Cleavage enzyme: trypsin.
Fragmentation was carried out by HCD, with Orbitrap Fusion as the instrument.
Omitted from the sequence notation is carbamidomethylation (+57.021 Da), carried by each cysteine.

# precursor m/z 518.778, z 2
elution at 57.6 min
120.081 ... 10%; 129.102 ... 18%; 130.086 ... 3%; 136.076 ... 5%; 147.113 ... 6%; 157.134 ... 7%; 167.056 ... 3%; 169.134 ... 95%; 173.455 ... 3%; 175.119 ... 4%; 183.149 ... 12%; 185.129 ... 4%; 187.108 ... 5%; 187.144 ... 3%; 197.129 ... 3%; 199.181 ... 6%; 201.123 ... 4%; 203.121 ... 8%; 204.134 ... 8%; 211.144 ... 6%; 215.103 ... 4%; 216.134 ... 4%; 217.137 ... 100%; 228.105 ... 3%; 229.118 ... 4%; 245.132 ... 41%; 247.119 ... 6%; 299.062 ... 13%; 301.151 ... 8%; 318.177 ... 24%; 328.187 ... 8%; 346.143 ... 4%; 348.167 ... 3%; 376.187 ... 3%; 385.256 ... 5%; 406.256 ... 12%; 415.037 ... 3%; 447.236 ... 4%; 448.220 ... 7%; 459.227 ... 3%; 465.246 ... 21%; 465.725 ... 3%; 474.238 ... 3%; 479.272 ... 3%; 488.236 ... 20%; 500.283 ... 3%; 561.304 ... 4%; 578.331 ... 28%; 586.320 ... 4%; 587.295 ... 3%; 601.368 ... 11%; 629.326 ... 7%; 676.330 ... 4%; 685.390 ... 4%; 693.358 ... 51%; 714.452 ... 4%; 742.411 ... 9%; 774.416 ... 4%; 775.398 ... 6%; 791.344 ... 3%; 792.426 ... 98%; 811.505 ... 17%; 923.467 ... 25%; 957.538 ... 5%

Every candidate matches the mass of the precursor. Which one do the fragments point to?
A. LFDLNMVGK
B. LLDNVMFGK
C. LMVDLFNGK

C. Matched b and y ions stand at 4 for A, 3 for B and 10 for C.

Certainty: 99%
What each peak is:
147.113  y1
204.134  y2
318.177  y3
465.246  y4
578.331  y5
693.358  y6
792.426  y7
923.467  y8
245.132  b2
459.227  b4
129.102  y1-18
130.086  y1-17
187.108  y2-17
301.151  y3-17
447.236  y4-18
448.220  y4-17
561.304  y5-17
676.330  y6-17
774.416  y7-18
775.398  y7-17
217.137  a2
201.123  DL-28 internal
215.103  VD internal
229.118  DL internal
328.187  VDL internal
346.143  MVD internal
376.187  DLF internal
120.081  imm F